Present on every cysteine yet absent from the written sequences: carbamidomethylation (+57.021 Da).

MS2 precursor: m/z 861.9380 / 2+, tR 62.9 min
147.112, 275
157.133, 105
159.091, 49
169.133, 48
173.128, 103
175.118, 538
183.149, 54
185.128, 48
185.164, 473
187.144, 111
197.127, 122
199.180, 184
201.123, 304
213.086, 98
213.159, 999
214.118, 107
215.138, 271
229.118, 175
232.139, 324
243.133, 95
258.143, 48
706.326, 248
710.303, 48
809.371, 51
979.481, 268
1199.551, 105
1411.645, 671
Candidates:
* IVVPDGYGLVSFQ[Deamidated]DGR, probability 90%
Modifications: deamidation on Q13; Chemical formula: C78H119N19O25; Error: -0.6 ppm; Matched intensity: 66%; Bonds covered: 7 of 15; Measured neutral mass: 1721.861 Da; Order not fixed by the main ion series: I1-V2, P4-Y7, G8-L9, S11-D14
Interpreted peaks: 213.159 [b2], 1411.645 [y13], 175.118 [y1], 185.164 [a2], 232.139 [y2], 979.481 [y9], 706.326 [y13(2+)], 197.127 [int VP], 213.086 [int PD], 809.371 [y7], 169.133 [int VP-28], 710.303 [y6]

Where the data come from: The sample: organism: Homo sapiens; material: dental calculus (ancient). The sample was digested using trypsin. The experiment used Q Exactive HF as its mass spectrometer.